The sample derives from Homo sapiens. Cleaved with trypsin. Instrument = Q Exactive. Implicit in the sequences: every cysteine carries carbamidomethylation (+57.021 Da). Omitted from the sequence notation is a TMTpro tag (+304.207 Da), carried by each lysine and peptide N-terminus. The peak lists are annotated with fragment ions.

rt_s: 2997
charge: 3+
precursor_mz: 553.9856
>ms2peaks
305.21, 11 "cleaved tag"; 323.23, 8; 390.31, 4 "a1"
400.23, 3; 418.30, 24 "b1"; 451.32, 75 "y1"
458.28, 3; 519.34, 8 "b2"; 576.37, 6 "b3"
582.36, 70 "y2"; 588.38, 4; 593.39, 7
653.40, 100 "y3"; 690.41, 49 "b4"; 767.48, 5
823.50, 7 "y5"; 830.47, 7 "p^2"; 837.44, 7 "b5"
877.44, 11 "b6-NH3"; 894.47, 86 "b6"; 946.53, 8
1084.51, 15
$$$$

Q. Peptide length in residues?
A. 10 residues in total.

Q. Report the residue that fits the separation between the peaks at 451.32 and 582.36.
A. A gap of 131.04 fits methionine (M), residue mass 131.04.

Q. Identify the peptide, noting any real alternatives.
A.
- ITGNM[+15.9949]GLAMK: very strong, 99%

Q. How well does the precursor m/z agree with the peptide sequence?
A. Against the calculated m/z of 553.9854, the error is +0.3 ppm.

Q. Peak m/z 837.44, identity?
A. The peak at m/z 837.44 comes from b5, that is, the first 5 residues (ITGNM), charge 1+.

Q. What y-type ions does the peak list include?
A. y1, y2, y3 and y5.